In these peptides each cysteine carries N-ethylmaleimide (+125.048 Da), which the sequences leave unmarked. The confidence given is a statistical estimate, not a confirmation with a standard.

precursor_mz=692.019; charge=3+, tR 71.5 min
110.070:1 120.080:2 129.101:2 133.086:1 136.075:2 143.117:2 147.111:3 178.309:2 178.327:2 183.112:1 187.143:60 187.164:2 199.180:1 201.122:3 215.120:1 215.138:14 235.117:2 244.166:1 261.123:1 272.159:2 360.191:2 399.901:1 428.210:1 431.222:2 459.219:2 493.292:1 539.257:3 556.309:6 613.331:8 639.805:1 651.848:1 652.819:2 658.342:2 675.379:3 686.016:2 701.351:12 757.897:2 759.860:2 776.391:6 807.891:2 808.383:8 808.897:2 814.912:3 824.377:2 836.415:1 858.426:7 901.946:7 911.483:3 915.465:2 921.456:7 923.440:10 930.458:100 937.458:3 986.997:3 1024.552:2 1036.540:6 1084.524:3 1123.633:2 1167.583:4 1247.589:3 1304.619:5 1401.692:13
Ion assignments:
| m/z | ion |
|---|---|
| 110.07 | immonium H |
| 120.08 | immonium F |
| 129.10 | y(1)-H2O+ |
| 136.08 | immonium Y |
| 147.11 | y(1)+ |
| 187.14 | a(2)+ |
| 215.14 | b(2)+ |
| 235.12 | PH internal |
| 244.17 | a(3)+ |
| 272.16 | b(3)+ |
| 428.21 | b(5)-H2O+ |
| 556.31 | y(6)+ |
| 613.33 | y(7)+ |
| 652.82 | y(12)++ |
| 686.02 | p-H2O+++ |
| 701.35 | y(13)++ |
| 757.90 | y(14)++ |
| 759.86 | b(14)++ |
| 776.39 | y(8)+ |
| 814.91 | y(15)++ |
| 858.43 | y(16)++ |
| 901.95 | y(17)++ |
| 921.46 | y(18)-H2O++ |
| 930.46 | y(18)++ |
| 987.00 | y(19)++ |
| 1036.54 | y(10)+ |
| 1167.58 | y(11)+ |
| 1401.69 | y(13)+ |
Rank 1: TLGSSNLPHMLFYGPPGTGK
Probability: 99%
Theoretical neutral mass: 2073.0353 Da
Share of listed intensity explained: 77%
Bond coverage: 14 of 19
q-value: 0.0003
Observed mass: 2073.035 Da
Order not fixed by the main ion series: L11-F12, P15-G19

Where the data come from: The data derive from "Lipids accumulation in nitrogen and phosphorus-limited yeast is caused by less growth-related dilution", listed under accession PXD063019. Organisms in this study: Yarrowia lipolytica and Rhodotorula toruloides. Recorded for this sample: strain: IFO0880; material: cells; method: label-free data-dependent acquisition, Orbitrap Fusion Lumos. Digest: trypsin. The fragmentation method was HCD.